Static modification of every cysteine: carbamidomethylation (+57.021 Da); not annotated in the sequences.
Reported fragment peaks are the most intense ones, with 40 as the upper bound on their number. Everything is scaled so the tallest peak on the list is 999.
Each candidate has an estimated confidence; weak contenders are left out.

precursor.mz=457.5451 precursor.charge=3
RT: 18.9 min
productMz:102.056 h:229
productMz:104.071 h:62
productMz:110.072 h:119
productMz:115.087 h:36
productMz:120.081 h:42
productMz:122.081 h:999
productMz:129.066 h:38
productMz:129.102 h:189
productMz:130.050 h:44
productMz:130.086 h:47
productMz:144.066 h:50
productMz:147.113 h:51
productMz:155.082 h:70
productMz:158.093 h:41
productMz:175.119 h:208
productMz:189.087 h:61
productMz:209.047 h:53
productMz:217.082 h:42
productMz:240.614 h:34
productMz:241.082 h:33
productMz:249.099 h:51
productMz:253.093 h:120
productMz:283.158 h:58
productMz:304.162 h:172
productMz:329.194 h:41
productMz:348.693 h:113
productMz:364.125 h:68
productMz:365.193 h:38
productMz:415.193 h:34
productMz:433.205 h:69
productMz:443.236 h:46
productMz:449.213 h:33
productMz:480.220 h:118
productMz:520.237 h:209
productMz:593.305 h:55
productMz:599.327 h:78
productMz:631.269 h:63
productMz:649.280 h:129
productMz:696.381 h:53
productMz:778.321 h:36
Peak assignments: 102.056 = imm. E, 110.072 = imm. H, 158.093 = y1-17, 175.119 = y1, 240.614 = b4^2, 304.162 = y2, 365.193 = b3, 415.193 = y3-18, 433.205 = y3, 480.220 = b4, 520.237 = y4, 593.305 = b5, 631.269 = y5-18, 649.280 = y5, 778.321 = y6
Candidate sequences:
1) VQHDLEESEER (near certain)
Mods: none
Elemental formula: C55H87N17O24
Explained intensity: 39%
Bond coverage: 8 of 10
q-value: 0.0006
Stretches of unproven order: V1-H3

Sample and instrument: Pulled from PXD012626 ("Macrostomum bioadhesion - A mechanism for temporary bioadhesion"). The sample comes from Macrostomum lignano. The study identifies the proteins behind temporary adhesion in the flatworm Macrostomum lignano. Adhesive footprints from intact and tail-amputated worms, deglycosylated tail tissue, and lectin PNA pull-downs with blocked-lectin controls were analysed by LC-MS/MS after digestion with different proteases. Experimental condition: strain: DV1. Cleaved with trypsin. Spectra were acquired by HCD fragmentation; the instrument was Q Exactive.